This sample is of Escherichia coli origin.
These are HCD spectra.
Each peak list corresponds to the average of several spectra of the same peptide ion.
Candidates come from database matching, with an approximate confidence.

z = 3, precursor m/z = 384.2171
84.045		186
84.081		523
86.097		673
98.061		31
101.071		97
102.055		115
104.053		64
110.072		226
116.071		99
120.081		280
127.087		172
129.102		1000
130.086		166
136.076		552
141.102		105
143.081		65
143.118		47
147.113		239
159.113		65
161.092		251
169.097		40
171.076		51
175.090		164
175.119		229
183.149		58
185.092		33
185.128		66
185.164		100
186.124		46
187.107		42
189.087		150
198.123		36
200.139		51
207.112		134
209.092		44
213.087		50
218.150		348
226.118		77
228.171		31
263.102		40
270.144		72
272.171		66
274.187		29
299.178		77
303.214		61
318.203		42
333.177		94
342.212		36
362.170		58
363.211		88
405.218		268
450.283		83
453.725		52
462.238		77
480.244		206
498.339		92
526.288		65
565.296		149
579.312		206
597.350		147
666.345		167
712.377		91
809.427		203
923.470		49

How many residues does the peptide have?
The peptide is 9 residues long.

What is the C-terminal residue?
R, that is, arginine.

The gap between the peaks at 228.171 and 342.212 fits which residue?
That is a gap of 114.041, so it matches asparagine (N) (residue mass 114.043).

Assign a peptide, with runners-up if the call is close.
#1 VKNPDFFKR - 99%

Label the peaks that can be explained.
* 175.119 = y1
* 303.214 = y2
* 450.283 = y3
* 597.350 = y4
* 299.178 = y4^2+
* 712.377 = y5
* 809.427 = y6
* 405.218 = y6^2+
* 923.470 = y7
* 462.238 = y7^2+
* 526.288 = y8^2+
* 228.171 = b2
* 342.212 = b3
* 453.725 = y7-NH3^2+
* 84.081 = imm. K-NH3
* 120.081 = imm. F

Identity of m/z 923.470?
m/z: 923.470 | Ion: y7 | Description: the last 7 residues (NPDFFKR), charge 1+

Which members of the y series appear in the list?
y1, y2, y3, y4, y5, y6, y7 and y8.